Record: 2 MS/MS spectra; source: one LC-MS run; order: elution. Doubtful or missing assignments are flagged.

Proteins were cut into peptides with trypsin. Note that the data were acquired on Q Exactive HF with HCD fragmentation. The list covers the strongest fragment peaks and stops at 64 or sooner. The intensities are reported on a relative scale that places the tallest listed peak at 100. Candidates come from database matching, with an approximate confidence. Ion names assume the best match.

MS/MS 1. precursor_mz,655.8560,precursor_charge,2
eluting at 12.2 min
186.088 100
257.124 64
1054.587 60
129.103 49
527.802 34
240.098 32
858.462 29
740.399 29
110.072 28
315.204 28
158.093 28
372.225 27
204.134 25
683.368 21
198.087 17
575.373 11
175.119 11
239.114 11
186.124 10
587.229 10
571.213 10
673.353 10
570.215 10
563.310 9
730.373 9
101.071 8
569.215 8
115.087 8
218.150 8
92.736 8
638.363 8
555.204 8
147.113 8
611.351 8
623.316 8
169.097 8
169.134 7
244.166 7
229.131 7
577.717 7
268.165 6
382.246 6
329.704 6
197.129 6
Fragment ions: y(1) = 147.113 | y(2) = 218.150 | y(3) = 315.204 | y(6) = 673.353 | y(7) = 858.462 | y(9) = 1054.587 | y(9) 2+ = 527.802 | y(10) 2+ = 563.310 | b(2) = 186.088 | b(3) = 257.124 | b(6) = 638.363 | y(1)-H2O = 129.103 | b(3)-H2O = 239.114 | b(3)-NH3 = 240.098 | a(2) = 158.093 | a(3) = 229.131 | internal AP = 169.097 | internal PV-CO = 169.134 | internal PV = 197.129 | internal APV = 268.165 | internal PVK[Carbamidomethyl] = 382.246 | internal PVK[Carbamidomethyl]TQ = 611.351 | internal PVK[Carbamidomethyl]TQE = 740.399 | Imm-Q = 101.071
Candidate: NAAPVK[Carbamidomethyl]TQEPAK, medium; else NAAPVKTQE[Carbamidomethyl]PAK, very low

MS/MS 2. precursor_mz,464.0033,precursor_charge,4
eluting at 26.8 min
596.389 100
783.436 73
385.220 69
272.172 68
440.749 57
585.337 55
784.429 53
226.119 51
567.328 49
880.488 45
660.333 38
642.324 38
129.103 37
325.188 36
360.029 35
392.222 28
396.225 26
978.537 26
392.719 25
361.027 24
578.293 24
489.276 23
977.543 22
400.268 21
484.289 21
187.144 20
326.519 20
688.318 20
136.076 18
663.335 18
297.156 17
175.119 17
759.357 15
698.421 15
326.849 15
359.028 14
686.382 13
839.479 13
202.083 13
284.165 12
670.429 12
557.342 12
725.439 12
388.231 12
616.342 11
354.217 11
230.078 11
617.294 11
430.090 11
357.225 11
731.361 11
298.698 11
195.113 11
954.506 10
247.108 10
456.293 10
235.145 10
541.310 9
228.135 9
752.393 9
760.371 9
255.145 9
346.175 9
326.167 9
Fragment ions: y(1) = 175.119 | y(2) = 272.172 | y(3) = 400.268 | y(5) = 596.389 | y(5) 2+ = 298.698 | y(6) = 725.439 | y(7) = 839.479 | y(8) = 954.506 | y(10) 2+ = 578.293 | b(3) = 385.220 | b(4) = 484.289 | b(5) = 585.337 | b(6) = 698.421 | y(2)-NH3 = 255.145 | b(5)-H2O = 567.328 | b(5)-H2O 2+ = 284.165 | a(3) = 357.225 | a(4) = 456.293 | a(5) = 557.342 | a(6) = 670.429
Candidate: RVEVTISNDNQ[Deamidated]PVKPR, medium; else RVEVTISNDN[Deamidated]QPVKPR, very low